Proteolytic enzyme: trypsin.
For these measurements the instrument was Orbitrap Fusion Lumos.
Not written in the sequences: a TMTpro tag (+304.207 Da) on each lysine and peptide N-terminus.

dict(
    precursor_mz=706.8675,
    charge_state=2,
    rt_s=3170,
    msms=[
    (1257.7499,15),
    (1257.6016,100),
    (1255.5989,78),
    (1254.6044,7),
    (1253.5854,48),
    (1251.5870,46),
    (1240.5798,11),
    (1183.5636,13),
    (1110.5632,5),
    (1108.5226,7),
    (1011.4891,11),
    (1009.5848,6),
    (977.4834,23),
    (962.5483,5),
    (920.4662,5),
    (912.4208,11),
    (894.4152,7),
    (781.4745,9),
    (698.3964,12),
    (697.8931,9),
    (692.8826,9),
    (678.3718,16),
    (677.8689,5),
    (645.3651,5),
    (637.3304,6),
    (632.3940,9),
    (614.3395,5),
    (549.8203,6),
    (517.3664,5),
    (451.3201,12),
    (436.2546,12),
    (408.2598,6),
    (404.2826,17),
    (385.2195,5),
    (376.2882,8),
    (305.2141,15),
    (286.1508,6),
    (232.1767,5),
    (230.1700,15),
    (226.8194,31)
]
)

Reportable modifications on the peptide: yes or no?
No, none.

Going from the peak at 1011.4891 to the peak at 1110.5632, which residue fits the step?
The gap equals 99.0741 and corresponds to valine (V), which has a residue mass of 99.0684.

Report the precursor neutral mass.
1411.720 Da, i.e. (m/z − 1.00728) × 2.

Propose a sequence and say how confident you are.
MGGSMGSVVGAR (0.99)

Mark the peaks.
286.1508 -> y3-NH3 | 305.2141 -> tag ion | 385.2195 -> y4-NH3 | 408.2598 -> a1 | 436.2546 -> b1 | 637.3304 -> b4 | 645.3651 -> y7 | 894.4152 -> b7-H2O | 912.4208 -> b7 | 920.4662 -> y10 | 977.4834 -> y11 | 1011.4891 -> b8 | 1110.5632 -> b9

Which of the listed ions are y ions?
y7, y10 and y11.